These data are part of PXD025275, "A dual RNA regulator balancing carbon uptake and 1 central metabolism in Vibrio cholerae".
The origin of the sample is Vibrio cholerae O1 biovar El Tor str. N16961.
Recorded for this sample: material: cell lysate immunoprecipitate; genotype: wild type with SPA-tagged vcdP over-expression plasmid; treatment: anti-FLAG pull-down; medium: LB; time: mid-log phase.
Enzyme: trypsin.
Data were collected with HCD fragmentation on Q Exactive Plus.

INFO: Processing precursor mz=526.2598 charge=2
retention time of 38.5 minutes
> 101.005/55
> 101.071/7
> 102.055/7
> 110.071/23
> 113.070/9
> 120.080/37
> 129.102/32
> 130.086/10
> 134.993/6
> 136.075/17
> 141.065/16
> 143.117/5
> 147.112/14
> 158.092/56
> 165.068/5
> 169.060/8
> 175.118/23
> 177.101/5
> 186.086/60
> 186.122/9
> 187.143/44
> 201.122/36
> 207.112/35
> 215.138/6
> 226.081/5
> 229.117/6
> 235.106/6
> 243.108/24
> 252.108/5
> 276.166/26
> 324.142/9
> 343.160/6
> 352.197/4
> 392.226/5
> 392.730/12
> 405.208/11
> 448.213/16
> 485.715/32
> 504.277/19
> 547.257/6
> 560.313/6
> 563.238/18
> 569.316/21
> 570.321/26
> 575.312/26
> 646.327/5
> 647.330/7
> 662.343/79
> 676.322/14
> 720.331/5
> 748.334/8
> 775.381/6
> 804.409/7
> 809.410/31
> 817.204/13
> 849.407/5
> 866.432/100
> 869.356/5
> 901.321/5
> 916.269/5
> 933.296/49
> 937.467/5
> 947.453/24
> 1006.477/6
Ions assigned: y1 175.118 | y2 276.166 | y3 405.208 | y4 504.277 | y5 575.312 | y6 662.343 | y7 809.410 | y8 866.432 | y9 937.467 | b2 186.086 | b3 243.108 | y8-17 849.407 | b2-17 169.060 | b3-17 226.081 | a2 158.092 | internal-VE-28 201.122 | internal-FS-28 207.112 | internal-VE 229.117 | internal-FS 235.106 | imm(E) 102.055 | imm(F) 120.080
ID: NAGFSAVETR - 0.99
Mods: none
Calculated monoisotopic mass: 1050.5094 Da
Error: -4.2 ppm
Matched intensity: 51%
Backbone bonds with an ion: 9 of 9
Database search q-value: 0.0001
Protein: Methyltransferase, putative (VC_A0832, Q9KLB4)
Residues: 180-189
Species: Vibrio cholerae
Order not shown by the fragments: none